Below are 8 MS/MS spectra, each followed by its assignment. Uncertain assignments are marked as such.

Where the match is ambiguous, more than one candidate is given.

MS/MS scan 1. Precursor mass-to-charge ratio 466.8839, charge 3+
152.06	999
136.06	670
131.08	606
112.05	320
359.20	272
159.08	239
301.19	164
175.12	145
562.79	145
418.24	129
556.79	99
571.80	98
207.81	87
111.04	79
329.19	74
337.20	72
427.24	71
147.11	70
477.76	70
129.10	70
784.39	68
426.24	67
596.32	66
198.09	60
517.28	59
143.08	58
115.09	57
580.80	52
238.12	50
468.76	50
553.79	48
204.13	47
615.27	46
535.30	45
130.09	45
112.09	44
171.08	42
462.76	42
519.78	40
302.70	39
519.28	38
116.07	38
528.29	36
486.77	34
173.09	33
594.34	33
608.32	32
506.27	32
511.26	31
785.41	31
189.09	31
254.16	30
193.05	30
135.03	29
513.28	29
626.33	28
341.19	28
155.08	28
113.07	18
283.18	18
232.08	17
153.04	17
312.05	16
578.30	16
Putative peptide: SASTTARPST(ph)PSR
Certainty: 75%
Also possible: SASTTARPS(ph)TPSR 20%
The doubt is over which residue is modified.
Neutral mass: 1397.630 Da
Annotation under the best match: imm. R-NH3 at 112.09, a2 at 131.08, b2 at 159.08, y1 at 175.12, internal TAR at 329.19, y3-H2O at 341.19, y3 at 359.20, internal TARP at 426.24, y8-H3PO4++ at 427.24, y9-H3PO4++ at 477.76, y10-H3PO4++ at 528.29, y11-H3PO4++ at 571.80, y6-H3PO4 at 626.33

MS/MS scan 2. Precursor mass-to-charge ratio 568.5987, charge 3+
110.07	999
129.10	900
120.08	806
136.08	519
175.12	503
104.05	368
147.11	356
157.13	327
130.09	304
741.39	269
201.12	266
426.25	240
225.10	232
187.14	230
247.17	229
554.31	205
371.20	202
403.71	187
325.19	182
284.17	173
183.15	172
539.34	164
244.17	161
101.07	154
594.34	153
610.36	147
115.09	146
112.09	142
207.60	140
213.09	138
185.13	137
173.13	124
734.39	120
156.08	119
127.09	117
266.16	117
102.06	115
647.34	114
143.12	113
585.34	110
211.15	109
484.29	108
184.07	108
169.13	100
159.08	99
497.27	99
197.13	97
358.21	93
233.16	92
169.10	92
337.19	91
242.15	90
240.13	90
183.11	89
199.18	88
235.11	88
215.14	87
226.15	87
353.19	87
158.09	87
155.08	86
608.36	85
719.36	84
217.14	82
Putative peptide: RISS(ph)ISDMSYLSHK
Certainty: 40%
Also possible: RIS(ph)SISDMSYLSHK 35%; RISSIS(ph)DMSYLSHK 25%
The doubt is over which residue is modified.
Neutral mass: 1702.774 Da
Annotation under the best match: imm. M at 104.05, imm. H at 110.07, imm. R-NH3 at 112.09, b2-NH3++ at 127.09, y1-H2O at 129.10, y1-NH3 at 130.09, imm. Y at 136.08, y1 at 147.11, y2-H2O at 266.16, y2 at 284.17, y3-H2O at 353.19, y3 at 371.20, b4-H3PO4 at 426.25, y4 at 484.29, b5-H3PO4 at 539.34, y5 at 647.34, y6 at 734.39, b7-H3PO4 at 741.39

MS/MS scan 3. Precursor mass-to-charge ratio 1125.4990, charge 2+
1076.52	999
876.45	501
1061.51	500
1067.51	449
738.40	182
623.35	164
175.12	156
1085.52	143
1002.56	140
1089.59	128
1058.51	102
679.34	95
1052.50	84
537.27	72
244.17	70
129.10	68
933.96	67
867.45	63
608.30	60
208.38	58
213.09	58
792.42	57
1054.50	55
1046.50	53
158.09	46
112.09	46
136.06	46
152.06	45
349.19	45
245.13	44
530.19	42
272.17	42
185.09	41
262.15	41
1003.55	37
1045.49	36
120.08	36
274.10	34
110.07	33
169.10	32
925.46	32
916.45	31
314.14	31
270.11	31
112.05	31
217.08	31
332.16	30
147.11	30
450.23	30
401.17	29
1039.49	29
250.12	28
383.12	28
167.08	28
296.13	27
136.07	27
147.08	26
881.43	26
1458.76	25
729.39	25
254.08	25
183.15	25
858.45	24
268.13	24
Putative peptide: (ac)-SSS(ph)DFETERSPLLAASTSSR
Certainty: 90%
Also possible: (ac)-S(ph)SSDFETERSPLLAASTSSR 5%
The doubt is over which residue is modified.
Mods: acetylation on the N-terminus and phosphorylation on S3; Chemical formula: C89H145N26O40P; Theoretical neutral mass: 2248.9849 Da; Precursor error: -0.6 ppm; Neutral mass: 2248.983 Da; Residues whose order the peaks leave open: S1-S2, F5-E6, T7-E8, P11-L12
Annotation under the best match: imm. R-NH3 at 112.09, imm. F at 120.08, y1-NH3 at 158.09, internal SP-H2O at 167.08, y1 at 175.12, internal SP at 185.09, b2 at 217.08, y2-NH3 at 245.13, y2 at 262.15, y3-NH3 at 332.16, y3 at 349.19, y4 at 450.23, y5 at 537.27, y6 at 608.30, y12++ at 623.35, y7 at 679.34, y14-H2O++ at 729.39, y14++ at 738.40, y8 at 792.42, y16-H2O++ at 867.45, y16++ at 876.45, y17-NH3++ at 925.46, y17++ at 933.96, y10 at 1002.56, parent-H3PO4++ at 1076.52, y11 at 1089.59, y14-NH3 at 1458.76

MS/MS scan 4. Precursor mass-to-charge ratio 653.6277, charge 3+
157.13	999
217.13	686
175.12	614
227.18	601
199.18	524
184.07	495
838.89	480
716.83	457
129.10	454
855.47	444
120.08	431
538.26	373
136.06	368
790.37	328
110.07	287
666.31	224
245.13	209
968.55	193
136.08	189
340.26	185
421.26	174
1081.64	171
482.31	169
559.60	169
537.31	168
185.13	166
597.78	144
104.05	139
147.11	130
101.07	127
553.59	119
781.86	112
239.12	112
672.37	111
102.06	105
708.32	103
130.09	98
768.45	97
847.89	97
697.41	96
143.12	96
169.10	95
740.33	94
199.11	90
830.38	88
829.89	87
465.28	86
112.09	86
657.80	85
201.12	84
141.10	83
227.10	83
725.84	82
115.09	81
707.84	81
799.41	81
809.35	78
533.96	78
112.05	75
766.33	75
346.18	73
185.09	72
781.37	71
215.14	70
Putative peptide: AIPFTHTRQS(ph)SDFSER
Certainty: 70%
Also possible: AIPFTHTRQSS(ph)DFSER 15%; AIPFTHT(ph)RQSSDFSER 10%
The doubt is over which residue is modified.
Neutral mass: 1957.861 Da
Annotation under the best match: imm. Q at 101.07, imm. E at 102.06, imm. H at 110.07, imm. R-NH3 at 112.09, imm. F at 120.08, a2 at 157.13, y1 at 175.12, b2 at 185.13, internal PFT at 346.18, y4 at 538.26, y10-H3PO4++ at 597.78, y11-H3PO4++ at 666.31, y12-H3PO4++ at 716.83, y6 at 740.33, y13-H3PO4++ at 790.37, y7-H3PO4 at 809.35, y14-H3PO4++ at 838.89

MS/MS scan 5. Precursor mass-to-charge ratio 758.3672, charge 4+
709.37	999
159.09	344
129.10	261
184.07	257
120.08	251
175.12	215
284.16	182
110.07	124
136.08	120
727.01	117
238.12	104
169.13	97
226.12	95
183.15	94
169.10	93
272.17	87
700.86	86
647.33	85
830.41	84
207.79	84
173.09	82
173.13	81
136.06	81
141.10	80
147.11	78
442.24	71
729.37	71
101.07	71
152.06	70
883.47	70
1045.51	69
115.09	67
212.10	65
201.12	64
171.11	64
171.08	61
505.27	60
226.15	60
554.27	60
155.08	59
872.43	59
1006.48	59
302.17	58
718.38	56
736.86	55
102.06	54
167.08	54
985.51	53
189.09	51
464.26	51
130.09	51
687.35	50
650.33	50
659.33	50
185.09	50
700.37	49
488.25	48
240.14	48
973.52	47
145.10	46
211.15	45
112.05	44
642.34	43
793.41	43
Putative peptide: TSLWPNGRPPSIAT(ph)PSATASQTSHASTAR
Certainty: 60%
Also possible: TSLWPNGRPPS(ph)IATPSATASQTSHASTAR 25%; something unlisted 15%
The doubt is over which residue is modified.
Neutral mass: 3029.440 Da
Annotation under the best match: imm. Q at 101.07, imm. H at 110.07, imm. W at 159.09, b2-H2O at 171.08, y1 at 175.12, b2 at 189.09, b3-H2O at 284.16, b3 at 302.17, b4 at 488.25, y5 at 505.27, y6 at 642.34, y7 at 729.37, y15++ at 736.86, y8 at 830.41, y10 at 1045.51

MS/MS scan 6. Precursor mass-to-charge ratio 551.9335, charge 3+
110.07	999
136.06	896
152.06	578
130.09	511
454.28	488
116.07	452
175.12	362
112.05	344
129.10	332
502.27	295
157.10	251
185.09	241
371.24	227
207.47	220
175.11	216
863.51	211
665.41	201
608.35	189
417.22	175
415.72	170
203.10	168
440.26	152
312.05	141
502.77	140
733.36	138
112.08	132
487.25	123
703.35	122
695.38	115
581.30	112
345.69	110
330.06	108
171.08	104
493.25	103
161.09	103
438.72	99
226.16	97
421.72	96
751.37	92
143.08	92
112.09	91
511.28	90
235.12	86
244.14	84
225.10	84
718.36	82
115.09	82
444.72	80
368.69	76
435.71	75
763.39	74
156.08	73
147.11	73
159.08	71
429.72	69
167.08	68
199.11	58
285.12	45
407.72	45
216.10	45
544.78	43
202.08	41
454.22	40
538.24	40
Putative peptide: TTTSNTSPTPKS(ph)PVR
Certainty: 90%
Mods: phosphorylation on S12; Chemical formula: C65H113N20O28P; Theoretical neutral mass: 1652.7771 Da; Precursor error: +1.0 ppm; Neutral mass: 1652.779 Da; Residues whose order the peaks leave open: T3-T9, P10-K11, P13-V14
Annotation: imm. R-NH3 at 112.09, a2 at 175.11, y1 at 175.12, b2-H2O at 185.09, b2 at 203.10, y3 at 371.24, y4-H3PO4 at 440.26, y4 at 538.24, y6-H3PO4 at 665.41, y6 at 763.39, y8-H3PO4 at 863.51

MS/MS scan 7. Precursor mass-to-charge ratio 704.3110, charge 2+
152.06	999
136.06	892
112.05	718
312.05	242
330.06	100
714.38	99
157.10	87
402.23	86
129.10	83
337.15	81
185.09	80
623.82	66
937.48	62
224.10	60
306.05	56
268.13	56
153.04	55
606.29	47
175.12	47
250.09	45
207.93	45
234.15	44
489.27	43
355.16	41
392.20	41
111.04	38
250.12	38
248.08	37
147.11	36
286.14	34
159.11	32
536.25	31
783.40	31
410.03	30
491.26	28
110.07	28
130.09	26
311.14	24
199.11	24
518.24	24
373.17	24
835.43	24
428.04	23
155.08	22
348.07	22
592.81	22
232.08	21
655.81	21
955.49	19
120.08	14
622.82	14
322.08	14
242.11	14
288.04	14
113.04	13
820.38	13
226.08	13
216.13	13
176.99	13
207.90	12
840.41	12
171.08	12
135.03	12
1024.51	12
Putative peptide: SPTSPGS(ph)PGASPASK
Certainty: 98%
Mods: phosphorylation on S7; Chemical formula: C55H91N16O25P; Theoretical neutral mass: 1406.6079 Da; Precursor error: -0.3 ppm; Neutral mass: 1406.607 Da; Residues whose order the peaks leave open: S1-P2, P5-S7, P8-A10, P12-A13
Annotation: y1-H2O at 129.10, y1-NH3 at 130.09, y1 at 147.11, a2 at 157.10, b2 at 185.09, y2-H2O at 216.13, y2 at 234.15, b3-H2O at 268.13, b3 at 286.14, b4-H2O at 355.16, b4 at 373.17, y9-H3PO4++ at 392.20, y4 at 402.23, y5 at 489.27, y8 at 714.38, y9-H3PO4 at 783.40, y10-H3PO4 at 840.41, y11-H3PO4 at 937.48, y12-H3PO4 at 1024.51

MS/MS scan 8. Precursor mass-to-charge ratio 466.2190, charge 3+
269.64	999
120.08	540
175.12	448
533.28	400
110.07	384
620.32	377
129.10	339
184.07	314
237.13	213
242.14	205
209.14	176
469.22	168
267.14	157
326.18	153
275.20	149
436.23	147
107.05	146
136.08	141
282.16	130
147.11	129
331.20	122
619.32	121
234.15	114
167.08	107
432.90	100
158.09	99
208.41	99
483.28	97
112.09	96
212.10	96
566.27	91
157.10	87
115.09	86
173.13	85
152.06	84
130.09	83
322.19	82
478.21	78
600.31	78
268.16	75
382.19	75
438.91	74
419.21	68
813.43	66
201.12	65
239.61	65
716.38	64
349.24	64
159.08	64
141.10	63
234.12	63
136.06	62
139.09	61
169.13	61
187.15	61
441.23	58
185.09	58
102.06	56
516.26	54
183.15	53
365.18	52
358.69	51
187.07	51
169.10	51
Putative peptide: HVYS(ph)PLSPNFR
Certainty: 99%
Mods: phosphorylation on S4; Chemical formula: C61H90N17O19P; Theoretical neutral mass: 1395.6337 Da; Precursor error: +1.1 ppm; Neutral mass: 1395.635 Da; Residues whose order the peaks leave open: H1-V2, Y3-L6
Annotation: imm. H at 110.07, imm. R-NH3 at 112.09, imm. F at 120.08, imm. Y at 136.08, internal SP-CO at 157.10, y1-NH3 at 158.09, internal SP-H2O at 167.08, internal LS-CO at 173.13, y1 at 175.12, internal SP at 185.09, internal LS at 201.12, a2 at 209.14, internal PN at 212.10, b2 at 237.13, y4++ at 267.14, y2 at 322.19, y6-NH3++ at 358.69, b3-H2O at 382.19, y3-NH3 at 419.21, y3 at 436.23, b4-H3PO4 at 469.22, y4 at 533.28, b5-H3PO4 at 566.27, y5 at 620.32, y6-NH3 at 716.38, y7-NH3 at 813.43

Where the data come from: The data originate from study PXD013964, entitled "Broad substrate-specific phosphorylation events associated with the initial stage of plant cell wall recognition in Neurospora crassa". In terms of species, the sample is from Neurospora crassa. The protease used was trypsin. Recorded on Q Exactive.